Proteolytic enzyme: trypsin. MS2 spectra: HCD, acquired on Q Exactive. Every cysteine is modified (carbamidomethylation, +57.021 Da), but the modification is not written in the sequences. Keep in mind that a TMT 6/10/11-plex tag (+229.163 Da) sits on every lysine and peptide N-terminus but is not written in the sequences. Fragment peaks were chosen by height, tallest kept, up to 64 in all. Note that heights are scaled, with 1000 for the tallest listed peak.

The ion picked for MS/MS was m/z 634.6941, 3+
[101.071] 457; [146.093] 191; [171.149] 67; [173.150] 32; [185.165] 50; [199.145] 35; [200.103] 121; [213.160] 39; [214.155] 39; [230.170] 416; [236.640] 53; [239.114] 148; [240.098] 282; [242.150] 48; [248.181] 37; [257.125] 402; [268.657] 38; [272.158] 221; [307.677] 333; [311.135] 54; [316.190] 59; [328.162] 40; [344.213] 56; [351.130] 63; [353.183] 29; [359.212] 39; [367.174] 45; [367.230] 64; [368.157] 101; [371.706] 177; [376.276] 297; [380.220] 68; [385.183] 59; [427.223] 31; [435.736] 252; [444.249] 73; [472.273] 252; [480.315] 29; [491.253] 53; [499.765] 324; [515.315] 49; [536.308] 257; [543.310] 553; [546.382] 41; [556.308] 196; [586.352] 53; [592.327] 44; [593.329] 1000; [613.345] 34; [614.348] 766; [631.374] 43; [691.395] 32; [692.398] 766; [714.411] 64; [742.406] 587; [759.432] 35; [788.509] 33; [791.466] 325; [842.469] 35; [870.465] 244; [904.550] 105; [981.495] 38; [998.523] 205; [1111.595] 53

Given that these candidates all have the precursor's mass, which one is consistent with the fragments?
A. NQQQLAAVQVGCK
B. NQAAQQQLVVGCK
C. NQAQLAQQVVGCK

Option B. How many b and y ions match? 7 for A, 14 for B and 10 for C.

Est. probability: 99%
Peak identities:
Imm-Q 101.071
internal VV-CO 171.149
internal LV-CO 185.165
internal VV 199.145
internal QA 200.103
internal LV 213.160
internal QL-CO 214.155
cleaved tag 230.170
internal QL 242.150
internal QQ 257.125
y2++ 268.657
internal AQQ 328.162
b1 344.213
y1 376.276
internal QQQ 385.183
b2 472.273
a3 515.315
y2 536.308
b3 543.310
a4 586.352
y3 593.329
b4 614.348
y4 692.398
a5 714.411
b5 742.406
y5 791.466
a6 842.469
b6 870.465
y6 904.550
b7-NH3 981.495
b7 998.523